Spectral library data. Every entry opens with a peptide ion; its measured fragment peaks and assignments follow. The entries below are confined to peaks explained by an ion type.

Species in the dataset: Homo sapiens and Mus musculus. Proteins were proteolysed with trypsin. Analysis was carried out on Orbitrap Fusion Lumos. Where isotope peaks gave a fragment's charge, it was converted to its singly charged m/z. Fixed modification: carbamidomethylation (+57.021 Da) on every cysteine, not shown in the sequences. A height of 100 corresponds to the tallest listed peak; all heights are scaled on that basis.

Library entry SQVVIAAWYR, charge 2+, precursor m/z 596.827
136.076 7 immonium Y
157.134 83 int(IA-CO)
159.092 7 immonium W
171.150 8 int(VV-CO)
175.119 30 y1
185.129 41 int(IA)
199.072 9 b2-NH3
199.144 4 int(VV)
216.099 100 b2
298.141 6 b3-NH3
315.168 42 b3
321.157 19 y2-NH3
338.184 16 y2
414.239 7 b4
507.236 9 y3-NH3
524.263 8 y3
666.339 50 y5
779.422 78 y6
878.491 97 y7
977.560 89 y8
Conf.: 0.99

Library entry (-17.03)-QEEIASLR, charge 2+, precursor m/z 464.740
102.055 17 immonium E
158.093 15 y1-NH3
175.119 80 y1
241.083 30 b2
288.204 22 y2
446.274 100 y4
559.358 32 y5
688.400 13 y6
Conf.: 0.98

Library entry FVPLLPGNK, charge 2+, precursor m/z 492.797
120.080 52 immonium F
129.102 40 y1-H2O
130.086 9 y1-NH3
147.113 17 y1
183.149 36 int(PL-CO)
211.144 38 int(PL)
219.149 49 a2
247.145 6 b2
269.125 11 int(PGN)
324.229 11 int(PLL)
369.730 32 y7++
397.221 7 y4-H2O
398.203 9 y4-NH3
415.231 100 y4
528.316 35 y5
641.398 14 y6
738.453 32 y7
Conf.: 0.99